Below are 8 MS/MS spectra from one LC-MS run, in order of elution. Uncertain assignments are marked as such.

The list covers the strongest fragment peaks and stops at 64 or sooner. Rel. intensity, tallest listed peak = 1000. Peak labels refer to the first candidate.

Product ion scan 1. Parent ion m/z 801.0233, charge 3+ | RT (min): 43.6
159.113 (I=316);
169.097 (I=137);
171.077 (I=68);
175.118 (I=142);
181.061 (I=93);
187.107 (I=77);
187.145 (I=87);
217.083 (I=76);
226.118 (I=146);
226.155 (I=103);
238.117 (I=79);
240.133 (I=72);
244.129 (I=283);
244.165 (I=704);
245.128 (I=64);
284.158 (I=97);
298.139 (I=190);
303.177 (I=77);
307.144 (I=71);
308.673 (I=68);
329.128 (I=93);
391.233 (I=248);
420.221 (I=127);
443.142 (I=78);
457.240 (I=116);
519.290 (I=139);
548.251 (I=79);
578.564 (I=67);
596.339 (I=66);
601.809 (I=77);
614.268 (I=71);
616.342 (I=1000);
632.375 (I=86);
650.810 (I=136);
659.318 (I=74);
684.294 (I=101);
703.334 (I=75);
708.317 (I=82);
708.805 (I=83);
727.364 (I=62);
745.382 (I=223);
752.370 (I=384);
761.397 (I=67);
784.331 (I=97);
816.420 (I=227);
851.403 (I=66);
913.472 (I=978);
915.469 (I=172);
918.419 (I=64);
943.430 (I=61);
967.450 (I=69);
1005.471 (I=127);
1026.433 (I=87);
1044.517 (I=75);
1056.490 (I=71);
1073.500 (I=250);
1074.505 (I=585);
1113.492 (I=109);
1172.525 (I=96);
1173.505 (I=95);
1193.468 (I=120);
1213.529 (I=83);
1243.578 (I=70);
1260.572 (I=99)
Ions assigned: y1 (175.118); b2 (217.083); int PVS (284.158); int PAE (298.139); y6^2 (308.673); int C(+57.02)PA (329.128); y4 (420.221); y9^2 (457.240); y5 (519.290); y6 (616.342); y7-H2O (727.364); y7 (745.382); y8 (816.420); y9 (913.472); y10 (1073.500)
Interpretation: ESGPGS(+79.97)PAHIESVC(+57.02)PAEPVSASR (prob. 65%); else ESGPGSPAHIES(+79.97)VC(+57.02)PAEPVSASR (prob. 20%); else other (prob. 15%)
The site of the modification is ambiguous.

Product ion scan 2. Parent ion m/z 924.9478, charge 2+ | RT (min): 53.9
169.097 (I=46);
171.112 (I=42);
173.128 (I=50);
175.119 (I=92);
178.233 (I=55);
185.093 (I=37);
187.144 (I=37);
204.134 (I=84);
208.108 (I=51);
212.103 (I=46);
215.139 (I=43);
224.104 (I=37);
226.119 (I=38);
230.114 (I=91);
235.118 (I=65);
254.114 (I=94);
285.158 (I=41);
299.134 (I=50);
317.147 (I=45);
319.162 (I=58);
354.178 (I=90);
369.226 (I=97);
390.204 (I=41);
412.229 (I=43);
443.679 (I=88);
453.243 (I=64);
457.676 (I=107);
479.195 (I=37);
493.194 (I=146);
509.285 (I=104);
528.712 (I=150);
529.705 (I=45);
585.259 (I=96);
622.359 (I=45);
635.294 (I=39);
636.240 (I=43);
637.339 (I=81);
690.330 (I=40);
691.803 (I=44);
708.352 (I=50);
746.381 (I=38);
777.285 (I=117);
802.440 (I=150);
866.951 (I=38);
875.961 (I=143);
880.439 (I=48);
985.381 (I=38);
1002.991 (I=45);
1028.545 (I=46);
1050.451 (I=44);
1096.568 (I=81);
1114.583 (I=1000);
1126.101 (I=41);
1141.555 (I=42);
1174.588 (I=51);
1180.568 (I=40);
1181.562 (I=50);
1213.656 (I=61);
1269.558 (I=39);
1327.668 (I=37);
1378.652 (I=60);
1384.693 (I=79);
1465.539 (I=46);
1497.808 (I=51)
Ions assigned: y1 (175.119); b3-H3PO4 (254.114); b6 (636.240); b7-H3PO4 (637.339); y8 (802.440); prec-H3PO4^2 (875.961); y11-H2O (1096.568); y11 (1114.583); y12 (1213.656); y14 (1384.693); y15 (1497.808)
Interpretation: S(+79.97)PSLGNVPNTPASTISAR (prob. 55%); else SPS(+79.97)LGNVPNTPASTISAR (prob. 30%)
The site of the modification is ambiguous.

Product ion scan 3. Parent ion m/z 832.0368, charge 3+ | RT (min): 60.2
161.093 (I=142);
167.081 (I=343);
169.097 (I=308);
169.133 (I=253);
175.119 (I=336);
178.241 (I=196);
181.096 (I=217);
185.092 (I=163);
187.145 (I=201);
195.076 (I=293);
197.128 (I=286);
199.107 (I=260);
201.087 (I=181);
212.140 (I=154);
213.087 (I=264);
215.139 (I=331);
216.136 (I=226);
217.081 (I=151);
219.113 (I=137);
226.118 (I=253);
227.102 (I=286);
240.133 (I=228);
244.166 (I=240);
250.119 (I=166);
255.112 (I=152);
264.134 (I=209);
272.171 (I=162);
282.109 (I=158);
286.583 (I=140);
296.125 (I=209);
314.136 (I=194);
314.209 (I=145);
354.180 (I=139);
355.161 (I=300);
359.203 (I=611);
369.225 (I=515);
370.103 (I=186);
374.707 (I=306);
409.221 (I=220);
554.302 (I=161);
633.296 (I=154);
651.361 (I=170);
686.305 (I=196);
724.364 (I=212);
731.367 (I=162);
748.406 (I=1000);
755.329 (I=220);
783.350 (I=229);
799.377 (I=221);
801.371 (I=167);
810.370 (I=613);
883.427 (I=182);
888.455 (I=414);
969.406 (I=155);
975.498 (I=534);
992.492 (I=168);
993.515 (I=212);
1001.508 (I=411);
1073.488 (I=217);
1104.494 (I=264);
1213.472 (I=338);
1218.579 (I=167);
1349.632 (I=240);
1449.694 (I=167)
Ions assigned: a2 (161.093); y1 (175.119); y2 (272.171); int PDT-H2O (296.125); int PDT (314.136); y3 (369.225); y7^2 (374.707); y8-H3PO4^2 (409.221); y5 (554.302); y6 (651.361); y7 (748.406); prec-H3PO4^3 (799.377); y9-H3PO4 (888.455); y9-NH3 (969.406); y10-H3PO4 (975.498); y10 (1073.488)
Interpretation: TSPDTTFAEPTC(+57.02)LSAS(+79.97)PPNAPPR (prob. 90%)
Modifications: carbamidomethylation on C12 and phosphorylation on S16 | Elemental formula: C103H161N28O40PS | Explained intensity: 31% | Bonds covered: 7 of 22

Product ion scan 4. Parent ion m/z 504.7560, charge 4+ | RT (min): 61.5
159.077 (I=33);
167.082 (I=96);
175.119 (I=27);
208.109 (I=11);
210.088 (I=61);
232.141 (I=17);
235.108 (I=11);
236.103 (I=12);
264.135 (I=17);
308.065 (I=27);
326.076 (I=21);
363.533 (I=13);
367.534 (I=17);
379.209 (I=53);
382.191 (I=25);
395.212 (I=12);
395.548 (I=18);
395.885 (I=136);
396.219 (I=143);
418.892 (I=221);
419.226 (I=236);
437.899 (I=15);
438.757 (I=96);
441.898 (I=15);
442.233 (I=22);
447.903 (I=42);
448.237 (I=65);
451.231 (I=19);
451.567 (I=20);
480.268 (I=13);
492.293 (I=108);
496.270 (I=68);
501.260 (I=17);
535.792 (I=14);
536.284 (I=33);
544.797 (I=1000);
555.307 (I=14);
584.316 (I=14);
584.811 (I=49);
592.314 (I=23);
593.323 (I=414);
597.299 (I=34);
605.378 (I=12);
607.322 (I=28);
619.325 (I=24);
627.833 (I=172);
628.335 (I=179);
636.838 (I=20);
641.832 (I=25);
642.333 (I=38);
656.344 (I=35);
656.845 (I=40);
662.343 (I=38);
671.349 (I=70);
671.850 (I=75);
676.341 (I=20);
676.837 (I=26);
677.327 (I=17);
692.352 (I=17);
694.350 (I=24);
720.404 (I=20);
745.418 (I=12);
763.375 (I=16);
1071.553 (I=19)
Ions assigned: y1 (175.119); y4 (480.268); b5-NH3 (555.307)
Interpretation: RRASTQFSFVY(+79.97)LAHPR (prob. 45%); else RRASTQFS(+79.97)FVYLAHPR (prob. 15%); else other (prob. 40%)
The site of the modification is ambiguous.

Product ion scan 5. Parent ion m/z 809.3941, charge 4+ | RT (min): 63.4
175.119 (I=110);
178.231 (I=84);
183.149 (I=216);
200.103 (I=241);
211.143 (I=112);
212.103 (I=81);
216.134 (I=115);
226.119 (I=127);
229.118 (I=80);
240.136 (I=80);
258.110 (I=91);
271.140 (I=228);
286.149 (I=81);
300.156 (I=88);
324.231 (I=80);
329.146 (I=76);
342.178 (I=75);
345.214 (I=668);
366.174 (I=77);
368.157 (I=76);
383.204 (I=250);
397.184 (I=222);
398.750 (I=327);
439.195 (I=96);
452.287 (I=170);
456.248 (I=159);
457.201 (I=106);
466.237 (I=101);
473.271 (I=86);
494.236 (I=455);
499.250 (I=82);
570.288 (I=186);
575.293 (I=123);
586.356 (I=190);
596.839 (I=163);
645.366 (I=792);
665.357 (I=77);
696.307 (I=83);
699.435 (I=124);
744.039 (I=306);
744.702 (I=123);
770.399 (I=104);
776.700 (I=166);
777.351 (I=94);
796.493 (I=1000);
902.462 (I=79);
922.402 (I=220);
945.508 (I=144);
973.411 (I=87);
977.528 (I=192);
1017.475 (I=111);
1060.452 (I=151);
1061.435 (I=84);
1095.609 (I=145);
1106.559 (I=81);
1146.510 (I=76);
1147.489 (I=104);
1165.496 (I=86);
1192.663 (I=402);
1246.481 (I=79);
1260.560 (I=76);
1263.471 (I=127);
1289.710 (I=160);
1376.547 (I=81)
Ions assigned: int PL-CO (183.149); b3 (200.103); int PL (211.143); int PGG (212.103); int QP (226.119); int DL (229.118); int AAD (258.110); b4 (271.140); int ADL (300.156); int AAAD (329.146); b5 (342.178); y3 (345.214); int PPGGG (366.174); int PGGGQ (397.184); y7^2 (398.750); b6-H2O (439.195); int QPLL (452.287); y4-NH3 (456.248); b6 (457.201); y4 (473.271); int PPGGGQ (494.236); b7 (570.288); y5 (586.356); y12^2 (596.839); y13^2 (645.366); b8-H2O (665.357); y6 (699.435); b9 (770.399); y7 (796.493); b20^2 (973.411); y11 (1095.609); b25-NH3^2 (1147.489); y12 (1192.663); y13 (1289.710)
Interpretation: GAAAADLLSSS(+79.97)PESQHGGTQPPGGGQPLLQPTK (prob. 55%); else GAAAADLLSSSPES(+79.97)QHGGTQPPGGGQPLLQPTK (prob. 10%); else GAAAADLLSS(+79.97)SPESQHGGTQPPGGGQPLLQPTK (prob. 10%); else other (prob. 25%)
The site of the modification is ambiguous.

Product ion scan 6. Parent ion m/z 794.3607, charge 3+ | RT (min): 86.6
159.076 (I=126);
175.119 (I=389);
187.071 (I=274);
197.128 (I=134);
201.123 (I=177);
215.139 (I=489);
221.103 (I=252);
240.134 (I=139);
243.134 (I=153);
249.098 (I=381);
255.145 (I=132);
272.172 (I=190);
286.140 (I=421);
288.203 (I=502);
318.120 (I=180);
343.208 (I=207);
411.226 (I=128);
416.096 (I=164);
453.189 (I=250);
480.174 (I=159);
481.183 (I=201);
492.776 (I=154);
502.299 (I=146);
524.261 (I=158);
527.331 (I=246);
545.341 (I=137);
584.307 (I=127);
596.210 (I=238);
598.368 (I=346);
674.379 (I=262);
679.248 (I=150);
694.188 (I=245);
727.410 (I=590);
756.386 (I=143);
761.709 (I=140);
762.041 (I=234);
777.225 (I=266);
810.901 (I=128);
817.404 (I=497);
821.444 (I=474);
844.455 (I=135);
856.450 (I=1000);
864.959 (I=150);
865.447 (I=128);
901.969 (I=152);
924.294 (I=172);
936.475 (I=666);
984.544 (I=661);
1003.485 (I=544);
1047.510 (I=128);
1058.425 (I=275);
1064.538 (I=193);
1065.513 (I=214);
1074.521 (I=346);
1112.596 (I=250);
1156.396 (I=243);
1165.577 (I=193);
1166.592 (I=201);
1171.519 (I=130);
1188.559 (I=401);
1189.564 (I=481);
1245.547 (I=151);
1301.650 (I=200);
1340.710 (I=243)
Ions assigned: y1 (175.119); a2 (221.103); b2 (249.098); y2-NH3 (255.145); y2 (272.172); b3-H3PO4 (318.120); y3 (343.208); b3 (416.096); b4-H3PO4 (481.183); y9^2 (492.776); y5 (527.331); b5-H3PO4 (596.210); y6 (598.368); b5 (694.188); y7 (727.410); prec-H3PO4^3 (761.709); prec-H3PO4^3+i (762.041); b6-H2O (777.225); y15^2 (844.455); y8 (856.450); y16^2 (901.969); b7-H2O (924.294); y9 (984.544); b9-H3PO4 (1058.425); y10 (1112.596); b9 (1156.396); y12 (1340.710)
Interpretation: (-17.03)-QHS(+79.97)YDTFVDLQKEEAALAPR (prob. 90%)
Modifications: cyclisation to pyroglutamate on the N-terminus and phosphorylation on S3 | Elemental formula: C102H154N27O37P | Explained intensity: 45% | Bonds covered: 15 of 19

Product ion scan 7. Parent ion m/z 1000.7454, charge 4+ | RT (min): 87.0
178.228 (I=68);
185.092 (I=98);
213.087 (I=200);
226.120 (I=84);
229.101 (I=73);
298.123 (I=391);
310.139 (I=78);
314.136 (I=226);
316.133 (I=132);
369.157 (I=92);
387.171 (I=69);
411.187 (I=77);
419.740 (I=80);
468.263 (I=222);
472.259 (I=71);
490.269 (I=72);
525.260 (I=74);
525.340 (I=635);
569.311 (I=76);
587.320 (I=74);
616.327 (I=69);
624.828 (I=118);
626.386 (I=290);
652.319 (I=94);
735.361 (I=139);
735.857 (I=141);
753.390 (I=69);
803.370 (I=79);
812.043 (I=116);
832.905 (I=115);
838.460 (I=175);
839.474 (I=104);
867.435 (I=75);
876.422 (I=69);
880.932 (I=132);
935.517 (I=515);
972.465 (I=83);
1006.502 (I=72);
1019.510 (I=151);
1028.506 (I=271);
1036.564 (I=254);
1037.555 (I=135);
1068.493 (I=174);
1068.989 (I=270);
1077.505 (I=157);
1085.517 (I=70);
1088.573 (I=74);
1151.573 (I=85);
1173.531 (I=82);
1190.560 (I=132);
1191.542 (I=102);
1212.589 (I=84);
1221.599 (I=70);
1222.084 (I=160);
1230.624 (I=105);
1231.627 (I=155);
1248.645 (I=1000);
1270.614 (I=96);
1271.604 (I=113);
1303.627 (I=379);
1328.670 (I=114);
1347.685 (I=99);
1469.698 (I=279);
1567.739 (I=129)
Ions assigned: int PS (185.092); int DP (213.087); int PQ (226.120); int PM (229.101); int PMS-H2O (298.123); int PPD (310.139); int SPE (314.136); int PMS (316.133); int PMSA (387.171); int PSPE (411.187); y8^2 (419.740); y9^2 (468.263); int PPPPT (490.269); y5 (525.340); int PPPPPT (587.320); y12^2 (624.828); y6 (626.386); b12^2 (652.319); b14-H3PO4^2 (735.361); b14-H3PO4^2+i (735.857); y8 (838.460); b17-H3PO4^2 (880.932); y9 (935.517); y37^4 (972.465); b20-H3PO4^2 (1028.506); y10 (1036.564); b20-H2O^2 (1068.493); b20-NH3^2 (1068.989); b20^2 (1077.505); b22^2 (1191.542); b24-H3PO4^2 (1221.599); y12-H2O (1230.624); y12-NH3 (1231.627); y12 (1248.645); b12 (1303.627); b14-H3PO4 (1469.698)
Interpretation: IPQEPRPSPEGDPS(+79.97)PPPPPTPMSALVPDTPPDTPPALK (prob. 85%); else other (prob. 15%)
Modifications: phosphorylation on S14 | Elemental formula: C176H276N43O59PS | Explained intensity: 73% | Bonds covered: 10 of 37

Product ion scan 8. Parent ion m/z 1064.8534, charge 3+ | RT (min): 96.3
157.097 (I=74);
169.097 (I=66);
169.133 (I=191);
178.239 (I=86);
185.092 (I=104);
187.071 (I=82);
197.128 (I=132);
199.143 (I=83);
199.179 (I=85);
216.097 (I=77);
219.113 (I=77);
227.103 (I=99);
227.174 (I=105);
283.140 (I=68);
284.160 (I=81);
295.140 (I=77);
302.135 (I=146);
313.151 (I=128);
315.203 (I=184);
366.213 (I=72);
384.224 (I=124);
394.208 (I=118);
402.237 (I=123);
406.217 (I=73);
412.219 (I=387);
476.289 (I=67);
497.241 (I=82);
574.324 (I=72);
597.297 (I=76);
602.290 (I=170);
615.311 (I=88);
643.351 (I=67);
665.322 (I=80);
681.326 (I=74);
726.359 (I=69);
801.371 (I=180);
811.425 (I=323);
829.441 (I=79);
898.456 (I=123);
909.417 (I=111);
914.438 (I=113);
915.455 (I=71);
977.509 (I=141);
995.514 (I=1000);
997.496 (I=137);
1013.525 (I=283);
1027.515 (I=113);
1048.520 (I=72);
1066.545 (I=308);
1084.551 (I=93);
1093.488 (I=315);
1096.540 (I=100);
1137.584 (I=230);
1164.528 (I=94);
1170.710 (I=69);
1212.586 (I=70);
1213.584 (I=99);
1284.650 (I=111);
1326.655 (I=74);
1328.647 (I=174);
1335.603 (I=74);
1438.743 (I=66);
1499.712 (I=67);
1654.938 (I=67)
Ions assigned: int SP-CO (157.097); int AP (169.097); int PV-CO (169.133); int SP (185.092); int AD (187.071); int PV (197.128); int LL-CO (199.179); b3 (216.097); int AF (219.113); int PE (227.103); int LL (227.174); int SPV (284.160); b4-H2O (295.140); int SVD (302.135); b4 (313.151); y3 (315.203); y4-H2O (384.224); b5-H2O (394.208); y4 (402.237); y9-H3PO4^2 (406.217); b5 (412.219); y6 (574.324); y7-H3PO4 (643.351); y9-H3PO4 (811.425); y10-H3PO4 (898.456); y9 (909.417); y11-H3PO4 (995.514); y21^2 (1048.520); y12-H3PO4 (1066.545); y11 (1093.488); y13-H3PO4 (1137.584); y12 (1164.528); b13 (1212.586); b13+i (1213.584); y14-H3PO4 (1284.650); b15 (1438.743)
Interpretation: GASPVPESSLTADLLSVDAFAAPSPAS(+79.97)TASPAK (prob. 85%); else GASPVPESSLTADLLSVDAFAAPS(+79.97)PASTASPAK (prob. 5%)
The site of the modification is ambiguous.
Modifications: phosphorylation on S27 | Elemental formula: C136H219N34O52P | Explained intensity: 66% | Bonds covered: 12 of 32

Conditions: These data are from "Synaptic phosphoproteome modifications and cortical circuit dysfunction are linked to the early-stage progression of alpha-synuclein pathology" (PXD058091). Sample origin: Mus musculus. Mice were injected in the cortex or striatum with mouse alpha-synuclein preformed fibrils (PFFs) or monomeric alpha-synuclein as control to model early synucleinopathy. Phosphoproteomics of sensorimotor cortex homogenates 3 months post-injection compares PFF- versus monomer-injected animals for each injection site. Sample conditions: strain: C57; material: sensorimotor cortex homogenate; treatment: alpha-synuclein preformed fibrils; time: 3 months post-injection; extract: phosphopeptide enrichment (PolyMAC). Cleavage enzyme: trypsin. MS/MS on Orbitrap Fusion Lumos, fragmentation by HCD.